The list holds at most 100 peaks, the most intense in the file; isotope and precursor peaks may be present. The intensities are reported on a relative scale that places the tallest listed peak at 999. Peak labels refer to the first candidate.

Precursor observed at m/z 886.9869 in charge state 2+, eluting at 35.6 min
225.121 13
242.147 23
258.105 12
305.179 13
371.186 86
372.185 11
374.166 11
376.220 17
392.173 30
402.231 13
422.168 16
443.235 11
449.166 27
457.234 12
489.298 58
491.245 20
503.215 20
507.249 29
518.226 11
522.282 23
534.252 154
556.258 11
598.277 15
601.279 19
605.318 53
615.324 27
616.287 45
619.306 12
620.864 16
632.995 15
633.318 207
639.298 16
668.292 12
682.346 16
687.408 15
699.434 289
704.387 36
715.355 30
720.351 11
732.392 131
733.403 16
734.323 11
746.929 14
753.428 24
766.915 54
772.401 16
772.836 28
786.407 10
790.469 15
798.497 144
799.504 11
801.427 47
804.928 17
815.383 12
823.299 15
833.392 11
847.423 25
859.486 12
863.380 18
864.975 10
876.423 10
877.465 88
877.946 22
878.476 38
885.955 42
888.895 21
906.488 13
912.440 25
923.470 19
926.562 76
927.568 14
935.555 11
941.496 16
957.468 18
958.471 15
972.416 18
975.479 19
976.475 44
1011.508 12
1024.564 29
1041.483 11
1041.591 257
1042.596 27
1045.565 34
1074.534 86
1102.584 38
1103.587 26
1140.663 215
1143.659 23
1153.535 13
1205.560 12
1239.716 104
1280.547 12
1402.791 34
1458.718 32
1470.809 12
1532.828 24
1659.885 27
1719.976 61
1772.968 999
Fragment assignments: 1772.968 p, 699.434 y7, 1041.591 y10, 1140.663 y11, 633.318 b5, 534.252 b4, 798.497 y8, 732.392 b6, 1239.716 y12, 371.186 b3, 1074.534 b9, 926.562 y9, 489.298 y5, 616.287 b5-NH3, 1402.791 y13, 715.355 b6-NH3, 1024.564 y10-NH3, 615.324 b5-H2O, 1042.596 y10 13C, 1659.885 y15, 847.423 b7, 242.147 b2, 491.245 int(EYVV), 975.479 b8, 957.468 b8-H2O, 376.220 y4, 958.471 b8-H2O 13C, 927.568 y9 13C, 225.121 b2-NH3, 305.179 y3, 258.105 int(QE), 799.504 y8 13C
First choice: LQEYVVDQVPLLASAK
Estimated probability: 0.99
PTMs: none
Elemental formula: C81H133N19O25
Calculated monoisotopic mass: 1771.9720 Da
Error: -7.2 ppm
Explained intensity: 69%
Bond coverage: 12 of 15
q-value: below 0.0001
Protein match: Adenylosuccinate synthetase (PDIGIT_LOCUS12123, A0A9W4UMN6)
Organism: Periconia digitata
Precursor neutral mass: 1771.959 Da

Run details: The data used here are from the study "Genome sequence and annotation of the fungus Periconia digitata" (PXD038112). Material from Periconia digitata was analysed. Digestion protease: trypsin. The mass spectrometer used for acquisition was timsTOF Pro.